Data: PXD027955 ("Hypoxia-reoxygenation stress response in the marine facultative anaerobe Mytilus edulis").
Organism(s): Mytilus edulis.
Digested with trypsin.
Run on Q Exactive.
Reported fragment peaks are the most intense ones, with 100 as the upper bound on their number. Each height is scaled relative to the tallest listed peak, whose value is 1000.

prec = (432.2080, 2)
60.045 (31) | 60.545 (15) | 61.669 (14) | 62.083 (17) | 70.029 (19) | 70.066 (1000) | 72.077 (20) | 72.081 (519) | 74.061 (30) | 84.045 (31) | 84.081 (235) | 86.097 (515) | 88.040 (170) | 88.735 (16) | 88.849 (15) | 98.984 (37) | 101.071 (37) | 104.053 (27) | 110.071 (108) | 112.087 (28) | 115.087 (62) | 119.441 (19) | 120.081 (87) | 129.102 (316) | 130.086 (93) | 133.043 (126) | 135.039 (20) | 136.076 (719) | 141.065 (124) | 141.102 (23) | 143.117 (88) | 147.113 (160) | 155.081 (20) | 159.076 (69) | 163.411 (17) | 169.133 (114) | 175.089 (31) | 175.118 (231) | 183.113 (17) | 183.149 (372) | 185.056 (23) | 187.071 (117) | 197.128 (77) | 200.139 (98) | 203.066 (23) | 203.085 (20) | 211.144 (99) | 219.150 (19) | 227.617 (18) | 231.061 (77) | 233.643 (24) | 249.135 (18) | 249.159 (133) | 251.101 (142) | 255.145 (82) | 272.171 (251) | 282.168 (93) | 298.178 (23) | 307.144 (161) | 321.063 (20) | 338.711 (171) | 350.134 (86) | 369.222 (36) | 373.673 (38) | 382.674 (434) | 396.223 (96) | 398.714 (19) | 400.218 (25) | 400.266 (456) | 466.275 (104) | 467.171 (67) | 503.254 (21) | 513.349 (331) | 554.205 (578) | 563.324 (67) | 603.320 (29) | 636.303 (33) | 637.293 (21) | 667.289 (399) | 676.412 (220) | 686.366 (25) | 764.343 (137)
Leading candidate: VPLSC[Carbamidomethyl]C[Carbamidomethyl]K (99%)
Mods: carbamidomethylation on C5 and carbamidomethylation on C6; Chemical formula: C35H62N10O11S2; Intensity explained: 52%; Protein: Tetraspanin (MEDL_24028, A0A8S3RYR7); Location: 188-194; Protein's organism: Mytilus edulis
Fragment ions:
147.113 → y1
307.144 → y2
467.171 → y3
554.205 → y4
667.289 → y5
764.343 → y6
382.674 → y6(2+)
197.128 → b2
129.102 → y1-H2O
130.086 → y1-NH3
373.673 → y6-H2O(2+)
169.133 → a2
183.149 → int. PL-CO
211.144 → int. PL
60.045 → Imm-S
70.066 → Imm-P
72.081 → Imm-V
84.081 → Imm-K-NH3
86.097 → Imm-L/I
133.043 → Imm-C(cam)